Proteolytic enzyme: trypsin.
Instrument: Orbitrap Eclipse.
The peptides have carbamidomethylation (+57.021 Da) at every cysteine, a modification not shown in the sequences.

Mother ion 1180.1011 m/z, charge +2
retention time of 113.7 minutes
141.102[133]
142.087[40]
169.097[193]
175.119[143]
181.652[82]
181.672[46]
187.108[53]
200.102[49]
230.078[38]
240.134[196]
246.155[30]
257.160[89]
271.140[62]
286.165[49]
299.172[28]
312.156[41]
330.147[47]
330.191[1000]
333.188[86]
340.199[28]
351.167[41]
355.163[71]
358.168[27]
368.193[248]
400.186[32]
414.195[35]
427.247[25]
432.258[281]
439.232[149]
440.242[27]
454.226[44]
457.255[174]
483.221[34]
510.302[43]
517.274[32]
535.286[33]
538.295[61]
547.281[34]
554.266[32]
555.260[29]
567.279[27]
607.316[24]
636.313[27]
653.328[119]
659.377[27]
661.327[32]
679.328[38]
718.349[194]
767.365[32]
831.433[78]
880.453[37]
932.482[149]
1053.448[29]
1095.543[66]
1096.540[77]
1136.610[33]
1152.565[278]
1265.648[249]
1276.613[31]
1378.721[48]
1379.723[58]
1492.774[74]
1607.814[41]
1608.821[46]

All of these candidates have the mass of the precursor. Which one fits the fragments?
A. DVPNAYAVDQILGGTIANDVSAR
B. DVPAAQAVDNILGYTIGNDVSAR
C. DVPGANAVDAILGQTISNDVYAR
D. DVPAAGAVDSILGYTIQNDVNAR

B fits best. Counting the matched b and y ions gives 7 for A, 18 for B, 5 for C and 4 for D.

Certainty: 99%
Matched peaks:
y(1): 175.119
a(2): 187.108
int. PAA: 240.134
y(2): 246.155
int. AAQ: 271.140
int. QAV: 299.172
b(3): 312.156
y(3): 333.188
int. PAAQ: 368.193
int. AVDN: 400.186
int. QAVD: 414.195
y(4): 432.258
int. PAAQA: 439.232
b(5): 454.226
int. PAAQAV: 538.295
y(5): 547.281
b(7): 653.328
y(6): 661.327
y(7): 718.349
y(8): 831.433
y(17)-H2O++: 880.453
y(9): 932.482
y(10): 1095.543
y(10) isotope: 1096.540
y(11): 1152.565
y(12): 1265.648
y(13): 1378.721
y(13) isotope: 1379.723
y(14): 1492.774
y(15): 1607.814
y(15) isotope: 1608.821